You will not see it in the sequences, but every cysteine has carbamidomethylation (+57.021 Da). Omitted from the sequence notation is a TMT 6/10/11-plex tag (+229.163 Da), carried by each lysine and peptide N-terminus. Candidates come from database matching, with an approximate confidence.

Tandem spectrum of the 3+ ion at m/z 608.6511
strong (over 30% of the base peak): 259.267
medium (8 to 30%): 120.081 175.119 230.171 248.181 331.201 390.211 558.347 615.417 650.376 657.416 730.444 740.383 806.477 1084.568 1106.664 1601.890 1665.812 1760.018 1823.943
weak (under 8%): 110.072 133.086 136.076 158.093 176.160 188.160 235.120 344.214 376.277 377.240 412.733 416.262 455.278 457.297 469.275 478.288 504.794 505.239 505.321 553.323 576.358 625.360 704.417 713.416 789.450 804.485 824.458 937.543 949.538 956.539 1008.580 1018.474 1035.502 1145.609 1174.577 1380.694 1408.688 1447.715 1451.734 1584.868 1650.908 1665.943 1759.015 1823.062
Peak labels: 175.12 (y1 +R) | 416.26 (y4 +AIG) | 553.32 (y5 +H) | 650.38 (y6 +P) | 806.48 (y7 +R) | 1084.57 (y9 +YD) | 1447.72 (y12 +TFD) | 377.24 (b1 +F) | 478.29 (b2 +T) | 625.36 (b3 +F) | 740.38 (b4 +D) | 1018.47 (b6 +YD) | 1174.58 (b7 +R) | 1408.69 (b9 +PH) | 158.09 (y1-NH3) | 789.45 (y7-NH3) | 1380.69 (a9) | 1823.94 (parent) | 110.07 (immonium H) | 120.08 (immonium F) | 136.08 (immonium Y) | 230.17 (intact tag)
Best hit: FTFDYDRPHAIGR (confidence 99%)
PTMs: only the fixed ones
Mass error: -0.2 ppm
Intensity explained: 36%
Source protein: Probable glycine dehydrogenase (decarboxylating) subunit 2 (gcvPB, P54377)
Residues: 311-323
Protein's organism: Bacillus subtilis

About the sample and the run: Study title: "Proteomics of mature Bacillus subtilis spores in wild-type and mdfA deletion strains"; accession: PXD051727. Sample from Bacillus subtilis PY79. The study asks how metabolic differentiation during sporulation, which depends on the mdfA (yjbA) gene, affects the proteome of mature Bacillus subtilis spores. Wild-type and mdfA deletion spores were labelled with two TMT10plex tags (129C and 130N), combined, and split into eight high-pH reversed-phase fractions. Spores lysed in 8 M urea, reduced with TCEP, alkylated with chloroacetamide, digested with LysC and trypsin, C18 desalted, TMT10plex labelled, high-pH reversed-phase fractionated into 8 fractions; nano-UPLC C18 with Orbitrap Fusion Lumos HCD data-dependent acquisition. Recorded for this sample: strain: PY79; material: mature spores; extract: high pH reversed-phase peptide fraction; fraction: 5. Protease for the digest: trypsin.